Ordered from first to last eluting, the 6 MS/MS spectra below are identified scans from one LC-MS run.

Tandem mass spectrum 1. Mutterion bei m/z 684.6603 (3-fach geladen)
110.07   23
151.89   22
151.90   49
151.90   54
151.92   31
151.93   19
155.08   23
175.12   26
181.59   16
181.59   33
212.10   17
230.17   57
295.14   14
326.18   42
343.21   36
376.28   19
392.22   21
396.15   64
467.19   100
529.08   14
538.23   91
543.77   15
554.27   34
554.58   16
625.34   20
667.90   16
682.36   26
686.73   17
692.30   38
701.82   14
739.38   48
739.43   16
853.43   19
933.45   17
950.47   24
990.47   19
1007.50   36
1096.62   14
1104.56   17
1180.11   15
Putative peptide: (ac)-SEHAAPGAQGPGPNGGGGPAPAR (secure)
Calculated mass: 2050.9569 Da
Share of listed intensity explained: 58%
Backbone bonds with an ion: 13 of 22
Assigned peaks: 110.07: imm. H | 155.08: int PG | 175.12: y1 | 212.10: int PN | 326.18: y3-NH3 | 343.21: y3 | 396.15: b3 | 467.19: b4 | 538.23: b5 | 625.34: y7 | 682.36: y8 | 692.30: b7 | 739.38: y9 | 853.43: y10 | 933.45: y11-NH3 | 950.47: y11 | 990.47: y12-NH3 | 1007.50: y12 | 1104.56: y13

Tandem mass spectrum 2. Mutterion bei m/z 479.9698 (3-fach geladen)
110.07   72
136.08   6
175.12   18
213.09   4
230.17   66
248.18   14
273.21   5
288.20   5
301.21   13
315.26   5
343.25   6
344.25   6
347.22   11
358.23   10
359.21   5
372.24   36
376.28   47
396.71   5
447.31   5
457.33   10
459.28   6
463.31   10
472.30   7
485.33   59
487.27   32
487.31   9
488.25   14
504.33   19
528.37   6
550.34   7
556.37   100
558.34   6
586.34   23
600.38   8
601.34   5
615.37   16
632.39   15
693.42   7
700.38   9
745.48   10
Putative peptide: (tmt)-AAIAHLQQK(tmt) (secure)
Calculated mass: 1436.8869 Da
Share of listed intensity explained: 72%
Backbone bonds with an ion: 8 of 8
Assigned peaks: 110.07: imm. H | 230.17: cleaved tag | 273.21: a1 | 301.21: b1 | 344.25: a2 | 347.22: b5++ | 372.24: b2 | 376.28: y1 | 457.33: a3 | 459.28: b7-NH3++ | 485.33: b3 | 487.31: y2-NH3 | 504.33: y2 | 528.37: a4 | 556.37: b4 | 615.37: y3-NH3 | 632.39: y3 | 693.42: b5 | 745.48: y4

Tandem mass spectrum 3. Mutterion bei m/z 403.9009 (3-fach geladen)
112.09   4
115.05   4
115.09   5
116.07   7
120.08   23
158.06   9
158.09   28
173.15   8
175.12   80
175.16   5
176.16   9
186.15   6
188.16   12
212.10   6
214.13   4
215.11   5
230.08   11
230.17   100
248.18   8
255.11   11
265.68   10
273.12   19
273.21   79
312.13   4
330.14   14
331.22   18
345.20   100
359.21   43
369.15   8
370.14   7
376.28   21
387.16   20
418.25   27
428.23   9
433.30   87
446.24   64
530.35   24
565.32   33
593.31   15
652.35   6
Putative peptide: (tmt)-ESFSPGK(tmt) (secure)
Calculated mass: 1208.6807 Da
Share of listed intensity explained: 50%
Backbone bonds with an ion: 6 of 6
Assigned peaks: 120.08: imm. F | 230.17: cleaved tag | 265.68: y3++ | 331.22: a1 | 359.21: b1 | 376.28: y1 | 418.25: a2 | 428.23: b2-H2O | 433.30: y2 | 446.24: b2 | 530.35: y3 | 565.32: a3 | 593.31: b3

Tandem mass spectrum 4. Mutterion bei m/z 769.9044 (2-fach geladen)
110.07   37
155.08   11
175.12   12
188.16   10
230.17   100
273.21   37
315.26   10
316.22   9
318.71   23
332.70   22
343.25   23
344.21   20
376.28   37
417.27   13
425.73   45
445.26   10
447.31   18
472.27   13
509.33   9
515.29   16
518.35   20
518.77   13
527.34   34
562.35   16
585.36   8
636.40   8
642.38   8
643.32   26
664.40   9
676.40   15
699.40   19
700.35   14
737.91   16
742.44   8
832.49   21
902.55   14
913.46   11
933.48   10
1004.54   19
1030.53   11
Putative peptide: (tmt)-NTM(ox)DGVNWK(tmt) (secure)
Calculated mass: 1537.7965 Da
Share of listed intensity explained: 40%
Backbone bonds with an ion: 6 of 8
Protein match: Ia antigen-associated invariant chain (CD74, A0A8D1JTR5)
Protein's organism: Sus scrofa
Assigned peaks: 230.17: cleaved tag | 316.22: a1 | 344.21: b1 | 376.28: y1 | 417.27: a2 | 445.26: b2 | 562.35: y2 | 643.32: b4-CH4SO | 676.40: y3 | 700.35: b5-CH4SO | 737.91: parent-CH4SO++ | 832.49: y5 | 913.46: b7-CH4SO

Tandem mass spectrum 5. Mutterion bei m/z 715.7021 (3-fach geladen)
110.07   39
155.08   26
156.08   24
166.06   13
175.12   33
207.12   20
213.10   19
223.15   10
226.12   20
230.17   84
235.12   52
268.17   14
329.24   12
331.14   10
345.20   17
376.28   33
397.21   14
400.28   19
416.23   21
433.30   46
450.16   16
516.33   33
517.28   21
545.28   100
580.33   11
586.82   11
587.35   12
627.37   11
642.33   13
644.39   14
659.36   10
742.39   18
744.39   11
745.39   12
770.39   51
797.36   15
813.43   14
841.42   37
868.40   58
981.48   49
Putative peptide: (tmt)-DAEPQAPGIEEAQM(ox)GK(tmt) (secure)
Calculated mass: 2144.0825 Da
Share of listed intensity explained: 54%
Backbone bonds with an ion: 9 of 15
Assigned peaks: 226.12: int APG | 230.17: cleaved tag | 268.17: int PGI | 345.20: b1 | 376.28: y1 | 397.21: int PGIE | 416.23: b2 | 433.30: y2 | 516.33: y3-CH4SO | 517.28: a3 | 545.28: b3 | 580.33: y3 | 642.33: b4 | 644.39: y4-CH4SO | 742.39: a5 | 770.39: b5 | 813.43: a6 | 841.42: b6

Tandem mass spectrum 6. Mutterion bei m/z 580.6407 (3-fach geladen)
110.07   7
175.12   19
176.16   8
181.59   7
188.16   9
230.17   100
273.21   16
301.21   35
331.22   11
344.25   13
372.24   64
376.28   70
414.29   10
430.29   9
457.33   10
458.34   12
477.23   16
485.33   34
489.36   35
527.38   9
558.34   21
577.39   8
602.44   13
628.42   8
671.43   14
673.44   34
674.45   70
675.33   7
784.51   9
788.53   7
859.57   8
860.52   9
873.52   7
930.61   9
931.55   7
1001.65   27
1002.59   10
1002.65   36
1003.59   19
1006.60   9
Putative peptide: (tmt)-SC(cam)PTC(cam)TDSLLK(tmt) (secure)
Calculated mass: 1738.8999 Da
Share of listed intensity explained: 29%
Backbone bonds with an ion: 5 of 10
Assigned peaks: 230.17: cleaved tag | 376.28: y1 | 477.23: b2 | 489.36: y2 | 602.44: y3 | 675.33: b4
Probably co-isolated: (tmt)-ALLTTGSLR, 2+, precursor 580.86. Ions: 175.12: y1 | 414.29: b2 | 527.38: b3 | 628.42: b4 | 860.52: y8 | 873.52: b7

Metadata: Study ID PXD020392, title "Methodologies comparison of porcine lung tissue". Organism(s): Sus scrofa domesticus. Enzyme used for proteolysis: trypsin. Spectra from Orbitrap Fusion Lumos, fragmentation method HCD.